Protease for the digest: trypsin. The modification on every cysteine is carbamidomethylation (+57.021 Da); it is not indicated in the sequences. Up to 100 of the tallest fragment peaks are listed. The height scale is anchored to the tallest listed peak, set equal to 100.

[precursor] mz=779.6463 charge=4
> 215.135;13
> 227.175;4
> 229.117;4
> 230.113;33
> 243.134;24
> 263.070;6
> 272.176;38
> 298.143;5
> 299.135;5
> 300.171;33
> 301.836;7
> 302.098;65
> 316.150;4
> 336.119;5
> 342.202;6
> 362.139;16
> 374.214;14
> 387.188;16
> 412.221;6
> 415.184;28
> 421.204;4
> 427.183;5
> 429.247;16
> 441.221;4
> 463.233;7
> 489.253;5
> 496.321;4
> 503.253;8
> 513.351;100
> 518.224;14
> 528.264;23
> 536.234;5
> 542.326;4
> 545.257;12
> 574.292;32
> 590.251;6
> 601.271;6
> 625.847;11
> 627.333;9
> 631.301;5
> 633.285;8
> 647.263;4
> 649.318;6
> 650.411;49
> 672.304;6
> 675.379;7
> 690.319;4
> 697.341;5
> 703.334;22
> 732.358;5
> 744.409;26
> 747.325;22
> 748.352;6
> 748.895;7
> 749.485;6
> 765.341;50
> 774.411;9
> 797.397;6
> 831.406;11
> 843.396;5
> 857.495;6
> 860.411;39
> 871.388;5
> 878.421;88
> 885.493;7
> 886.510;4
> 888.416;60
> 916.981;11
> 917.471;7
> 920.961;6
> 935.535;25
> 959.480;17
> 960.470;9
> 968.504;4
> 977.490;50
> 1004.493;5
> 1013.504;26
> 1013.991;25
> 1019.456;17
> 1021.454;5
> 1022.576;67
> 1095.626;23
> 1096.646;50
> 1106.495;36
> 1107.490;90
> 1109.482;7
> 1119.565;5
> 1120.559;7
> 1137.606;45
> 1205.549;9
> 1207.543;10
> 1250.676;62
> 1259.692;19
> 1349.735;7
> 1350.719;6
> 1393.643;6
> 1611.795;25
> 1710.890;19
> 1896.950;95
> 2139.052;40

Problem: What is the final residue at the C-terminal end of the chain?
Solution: Residue: arginine (R).

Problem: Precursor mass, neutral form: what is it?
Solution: It comes to 3114.556 Da, via (m/z − 1.00728) × 4.

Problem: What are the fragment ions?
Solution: 513.351 = y4 | 650.411 = y5 +H | 749.485 = y6 +V | 935.535 = y8 +GE | 1022.576 = y9 +S | 1137.606 = y10 +D | 1250.676 = y11 +L | 625.847 = y11^2 | 1349.735 = y12 +V | 675.379 = y12^2 | 748.895 = y13^2 +M[Oxidation] | 1611.795 = y14 +D | 1710.890 = y15 +V | 1896.950 = y17 +GE | 1013.504 = y18^2 +E | 2139.052 = y19 +L | 1119.565 = y20^2 +V | 230.113 = b2 +TQ | 545.257 = b5 +SLD | 765.341 = b7 +YG | 878.421 = b8 +I | 977.490 = b9 +V | 496.321 = y4-NH3 | 1120.559 = y10-NH3 | 797.397 = y14-H2O^2 | 1004.493 = y18-H2O^2 | 299.135 = b3-H2O | 412.221 = b4-H2O | 690.319 = b6-H2O | 747.325 = b7-H2O | 860.411 = b8-H2O | 959.480 = b9-H2O | 960.470 = b9-NH3 | 229.117 = int. LD | 243.134 = int. LE | 263.070 = int. DM[Oxidation] | 316.150 = int. SLD | 336.119 = int. DYG | 342.202 = int. VLE | 362.139 = int. VDM[Oxidation] | 463.233 = int. EVHP

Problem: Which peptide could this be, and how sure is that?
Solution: TQSLDYGIVLEGEVDM[Oxidation]VLDSGEVHPLKR, 0.99
Likely interfering peptide: DADILVTDTWVSMGQEAEAQR [z=3] - 302.098 = b3 | 374.214 = y3 | 415.184 = b4 | 503.253 = y4 | 528.264 = b5 | 574.292 = y5 | 627.333 = b6 | 703.334 = y6 | 888.416 = y8 | 1019.456 = y9 | 1106.495 = y10 | 1205.549 = y11